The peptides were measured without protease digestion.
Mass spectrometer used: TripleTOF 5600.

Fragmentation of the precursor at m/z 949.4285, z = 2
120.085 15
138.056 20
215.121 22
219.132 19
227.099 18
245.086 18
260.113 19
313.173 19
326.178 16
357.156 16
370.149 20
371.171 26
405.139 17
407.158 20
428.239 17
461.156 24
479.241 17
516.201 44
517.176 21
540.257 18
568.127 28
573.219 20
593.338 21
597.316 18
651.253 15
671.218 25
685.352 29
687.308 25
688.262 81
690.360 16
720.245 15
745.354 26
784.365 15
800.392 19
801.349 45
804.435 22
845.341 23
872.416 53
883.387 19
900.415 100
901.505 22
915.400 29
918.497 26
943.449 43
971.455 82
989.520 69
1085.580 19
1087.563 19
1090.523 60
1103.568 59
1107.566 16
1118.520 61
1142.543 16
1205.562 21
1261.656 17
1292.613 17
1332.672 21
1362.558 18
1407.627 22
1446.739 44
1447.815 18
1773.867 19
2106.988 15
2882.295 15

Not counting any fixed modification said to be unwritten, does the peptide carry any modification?
Negative.

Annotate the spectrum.
516.201 b4, 573.219 b5 +G, 688.262 b6 +D, 801.349 b7 +L, 900.415 b8 +V, 971.455 b9 +A, 1118.520 b10 +F, 1205.562 b11 +S, 1292.613 b12 +S, 1407.627 b13 +D, 883.387 b8-NH3, 872.416 a8, 943.449 a9, 1090.523 a10, 461.156 internal SDEE, 120.085 imm. F

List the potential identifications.
1. RDEDGDLVAFSSDEELT | very high, 99%

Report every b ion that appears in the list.
b4, b5, b6, b7, b8, b9, b10, b11, b12 and b13.

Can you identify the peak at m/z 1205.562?
The m/z 1205.562 peak is b11, meaning the first 11 residues (RDEDGDLVAFS), charge 1+.

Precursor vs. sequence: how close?
Computed m/z 949.4185, giving +10.5 ppm error.